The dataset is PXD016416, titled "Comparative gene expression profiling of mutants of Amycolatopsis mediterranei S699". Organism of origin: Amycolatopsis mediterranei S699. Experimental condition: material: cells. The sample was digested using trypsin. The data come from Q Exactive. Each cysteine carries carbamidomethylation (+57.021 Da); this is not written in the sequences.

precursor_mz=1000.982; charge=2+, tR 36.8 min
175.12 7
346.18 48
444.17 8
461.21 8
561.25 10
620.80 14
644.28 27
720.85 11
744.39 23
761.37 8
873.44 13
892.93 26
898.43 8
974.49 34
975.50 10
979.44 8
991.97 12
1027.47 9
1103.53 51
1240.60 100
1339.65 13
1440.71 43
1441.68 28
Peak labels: 175.12 = y1 +R; 346.18 = y3 +NG; 461.21 = y4 +D; 744.39 = y7 +AVI; 873.44 = y8 +E; 974.49 = y9 +T; 1103.53 = y10 +E; 1240.60 = y11 +H; 620.80 = y11++; 1339.65 = y12 +V; 1440.71 = y13 +T; 720.85 = y13++; 892.93 = y17++; 561.25 = b6; 761.37 = b8 +TV; 898.43 = b9 +H; 1027.47 = b10 +E; 444.17 = b5-H2O; 644.28 = b7-H2O; 991.97 = parent-H2O++
Proposed sequence: TDSTGVTVHETEAVIDNGR
Assignment confidence: 0.99
Monoisotopic mass: 1999.9447 Da
Organism: Amycolatopsis mediterranei
Stretches of unproven order: T1-D2, S3-V6, A13-I15, N17-G18